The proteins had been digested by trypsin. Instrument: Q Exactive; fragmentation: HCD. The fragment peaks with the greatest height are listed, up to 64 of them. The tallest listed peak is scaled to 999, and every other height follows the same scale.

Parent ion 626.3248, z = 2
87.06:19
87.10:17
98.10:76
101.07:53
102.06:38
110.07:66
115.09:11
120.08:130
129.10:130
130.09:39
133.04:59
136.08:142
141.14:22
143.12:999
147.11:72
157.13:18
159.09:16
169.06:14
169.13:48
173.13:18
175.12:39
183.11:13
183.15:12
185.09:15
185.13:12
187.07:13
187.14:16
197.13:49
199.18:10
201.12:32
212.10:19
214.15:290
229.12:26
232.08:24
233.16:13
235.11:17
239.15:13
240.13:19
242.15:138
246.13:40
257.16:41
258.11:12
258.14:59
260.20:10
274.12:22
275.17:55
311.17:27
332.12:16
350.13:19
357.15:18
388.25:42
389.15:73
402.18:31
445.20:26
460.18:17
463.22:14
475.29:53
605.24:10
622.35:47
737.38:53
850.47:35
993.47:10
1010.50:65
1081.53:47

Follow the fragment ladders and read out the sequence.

Precursor at m/z 626.3248 and 2+, hence neutral mass 1250.635 Da.

y series, read from the C-terminus, starting from water plus a proton (19.018):
y1 147.11: +128.09 = K
y2 275.17: +128.06 = Q
y3 388.25: +113.08 = L/I
y4 475.29: +87.04 = S
y5 622.35: +147.06 = F
y6 737.38: +115.03 = D
y7 850.47: +113.09 = L/I
y8 1010.50: +160.03 = C(+57.02)
y9 1081.53: +71.03 = A
From the last y ion to the whole peptide (MH+): 170.11 = L/I with the terminal +57.02

The b-ion series, read from the N-terminus, with a start of 1.007 (one proton):
b2 242.15: +241.14 = a gap that may be L/I + Q (this step gives no order)
b3 402.18: +160.03 = C(+57.02)

The peptide in the match is (cam)-IAC(cam)LDFSLQK, at 1250.633 Da by calculation. The masses do not tell L from I, so that choice is not read from the ladders.

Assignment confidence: fairly confident
Assignments: 143.12 a1, 214.15 a2, 242.15 b2, 120.08 immonium F, 129.10 y1-H2O, 389.15 C(cam)LD internal, 147.11 y1, 1010.50 y8, 258.14 y2-NH3, 133.04 immonium C(cam), 275.17 y2, 737.38 y6, 101.07 immonium Q, 475.29 y4, 1081.53 y9, 622.35 y5, 388.25 y3, 257.16 y2-H2O, 246.13 C(cam)L-CO internal, 130.09 y1-NH3, 850.47 y7, 201.12 SL internal, 402.18 b3, 229.12 LD internal, 232.08 AC(cam) internal, 274.12 C(cam)L internal, 350.13 DFS internal, 173.13 SL-CO internal, 235.11 FS internal, 460.18 AC(cam)LD internal, 332.12 DFS-H2O internal, 463.22 LDFS internal, 183.11 SL-H2O internal, 993.47 y8-NH3